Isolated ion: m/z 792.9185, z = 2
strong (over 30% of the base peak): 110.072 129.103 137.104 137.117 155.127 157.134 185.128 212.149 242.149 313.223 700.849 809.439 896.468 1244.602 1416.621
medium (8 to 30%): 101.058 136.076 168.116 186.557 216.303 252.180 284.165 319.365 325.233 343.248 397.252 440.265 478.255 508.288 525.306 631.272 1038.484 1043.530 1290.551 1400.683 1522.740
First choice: ALGVSNFSHFQIEK[+8.0142] - 0.99
Mods: a heavy SILAC label on K14
Precursor mass error: +2.3 ppm
Cleavages seen: 10 of 13
Precursor neutral mass: 1583.822 Da
Residues the ladder does not order: A1-L2, S5-N6, H9-F10
Peaks accounted for:
* 155.127 = y1
* 284.165 = y2
* 397.252 = y3
* 525.306 = y4
* 809.439 = y6
* 896.468 = y7
* 1043.530 = y8
* 1244.602 = y10
* 1400.683 = y12
* 700.849 = y12²⁺
* 185.128 = b2
* 242.149 = b3
* 137.117 = y1-H2O
* 508.288 = y4-NH3
* 157.134 = a2
* 110.072 = imm(H)

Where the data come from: Sample: Homo sapiens. Conditions of this sample: strain: SNU-1; material: cells; health: stomach cancer; fraction: fraction 7. Proteins were digested with trypsin. MS2 spectra: HCD, acquired on Q Exactive.